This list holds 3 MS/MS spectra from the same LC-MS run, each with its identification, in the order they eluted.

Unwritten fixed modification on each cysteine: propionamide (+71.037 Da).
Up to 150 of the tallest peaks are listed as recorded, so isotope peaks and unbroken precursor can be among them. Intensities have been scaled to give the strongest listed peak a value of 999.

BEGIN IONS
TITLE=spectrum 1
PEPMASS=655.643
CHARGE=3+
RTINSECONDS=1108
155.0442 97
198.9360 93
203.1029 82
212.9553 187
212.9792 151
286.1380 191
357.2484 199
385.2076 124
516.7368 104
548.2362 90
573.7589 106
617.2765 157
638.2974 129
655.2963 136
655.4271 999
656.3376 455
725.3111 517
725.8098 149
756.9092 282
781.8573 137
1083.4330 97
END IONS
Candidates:
1) TTTVLSESGGPSSTSHSSSR, fairly confident
PTMs: none
Calculated mass: 1963.9083 Da
From protein: C2CD2 like (C2CD2L, F6Q9B9)
Taxon: Bos taurus
Peaks accounted for: b2 (203.1029) | b3-H2O (286.1380) | b4-H2O (385.2076) | y10²⁺ (516.7368) | y12²⁺ (573.7589) | y13²⁺ (617.2765) | y15²⁺ (725.3111) | y15²⁺ iso1 (725.8098) | y16²⁺ (781.8573)

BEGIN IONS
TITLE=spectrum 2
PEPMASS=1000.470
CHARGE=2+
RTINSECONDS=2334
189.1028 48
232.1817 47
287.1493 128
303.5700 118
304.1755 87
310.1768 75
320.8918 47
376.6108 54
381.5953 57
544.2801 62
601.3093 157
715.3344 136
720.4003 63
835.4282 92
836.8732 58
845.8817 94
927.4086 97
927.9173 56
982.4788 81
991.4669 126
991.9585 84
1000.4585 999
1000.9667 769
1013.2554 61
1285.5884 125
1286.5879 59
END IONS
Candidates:
1) FRPAEPHFTSDGNSFYK, confident
PTMs: none
Calculated mass: 1998.9224 Da
From protein: Dipeptidyl peptidase 4 (DPP4, P81425)
Taxon: Bos taurus
Peaks accounted for: b2-NH3 (287.1493) | b2 (304.1755) | y2 (310.1768) | y4 (544.2801) | b5 (601.3093) | y6 (715.3344) | b7 (835.4282) | b15-H2O²⁺ (836.8732) | b15²⁺ (845.8817) | b16²⁺ (927.4086) | b16²⁺ iso1 (927.9173) | b8 (982.4788) | parent-H2O²⁺ (991.4669) | parent²⁺ (1000.4585) | parent²⁺ iso1 (1000.9667) | b11 (1285.5884) | b11 iso1 (1286.5879)

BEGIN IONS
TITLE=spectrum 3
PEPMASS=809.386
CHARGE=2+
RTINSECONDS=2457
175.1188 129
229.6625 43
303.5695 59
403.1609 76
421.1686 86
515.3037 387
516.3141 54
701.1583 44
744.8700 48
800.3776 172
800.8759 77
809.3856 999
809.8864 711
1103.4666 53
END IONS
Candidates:
1) EYQLQYYDPSRR, fairly confident
PTMs: none
Calculated mass: 1616.7583 Da
Peaks accounted for: y1 (175.1188) | b3-H2O (403.1609) | b3 (421.1686) | y4 (515.3037) | y11²⁺ (744.8700) | parent-H2O²⁺ (800.3776) | parent-H2O²⁺ iso1 (800.8759) | parent²⁺ (809.3856) | parent²⁺ iso1 (809.8864) | b8 (1103.4666)

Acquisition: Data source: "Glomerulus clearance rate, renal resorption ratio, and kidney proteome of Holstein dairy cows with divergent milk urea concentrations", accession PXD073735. Material from Bos taurus was analysed. Experimental condition: strain: German Holstein; material: kidney cortex and medulla; medium: total mixed ration, 15% crude protein. Proteins were proteolysed with trypsin. Data acquired on Q Exactive HF.